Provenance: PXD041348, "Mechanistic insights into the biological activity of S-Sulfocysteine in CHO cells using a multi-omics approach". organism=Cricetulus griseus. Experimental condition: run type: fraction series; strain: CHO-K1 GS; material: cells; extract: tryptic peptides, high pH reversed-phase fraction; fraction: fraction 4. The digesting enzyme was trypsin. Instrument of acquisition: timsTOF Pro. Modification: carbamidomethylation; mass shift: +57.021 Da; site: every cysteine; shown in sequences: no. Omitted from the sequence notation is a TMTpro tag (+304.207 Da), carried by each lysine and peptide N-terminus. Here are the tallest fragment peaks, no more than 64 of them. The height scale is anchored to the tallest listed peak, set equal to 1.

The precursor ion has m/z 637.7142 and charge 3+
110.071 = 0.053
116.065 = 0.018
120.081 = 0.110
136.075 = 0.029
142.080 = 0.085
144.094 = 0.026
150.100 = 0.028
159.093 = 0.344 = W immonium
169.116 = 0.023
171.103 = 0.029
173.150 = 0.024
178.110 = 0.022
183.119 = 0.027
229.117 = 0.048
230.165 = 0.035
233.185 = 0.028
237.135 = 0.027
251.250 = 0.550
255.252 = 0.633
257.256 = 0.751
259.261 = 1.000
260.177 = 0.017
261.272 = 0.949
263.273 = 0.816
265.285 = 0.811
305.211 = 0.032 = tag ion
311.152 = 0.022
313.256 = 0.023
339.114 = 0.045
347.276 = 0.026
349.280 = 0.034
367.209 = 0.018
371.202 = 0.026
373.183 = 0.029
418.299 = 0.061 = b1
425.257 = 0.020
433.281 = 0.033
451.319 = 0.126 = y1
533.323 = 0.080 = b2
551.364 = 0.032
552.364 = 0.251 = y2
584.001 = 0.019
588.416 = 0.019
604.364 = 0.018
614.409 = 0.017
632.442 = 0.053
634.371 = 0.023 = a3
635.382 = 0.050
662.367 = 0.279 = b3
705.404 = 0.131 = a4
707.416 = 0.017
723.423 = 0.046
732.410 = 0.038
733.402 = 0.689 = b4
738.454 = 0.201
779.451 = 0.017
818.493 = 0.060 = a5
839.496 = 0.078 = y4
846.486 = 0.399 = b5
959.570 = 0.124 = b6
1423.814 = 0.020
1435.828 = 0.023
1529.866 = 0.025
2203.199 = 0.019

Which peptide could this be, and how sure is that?
IDEAILITWTK, 90%

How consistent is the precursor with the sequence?
Referenced to the computed m/z of 637.7197, the error is -8.7 ppm.

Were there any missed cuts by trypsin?
There are none.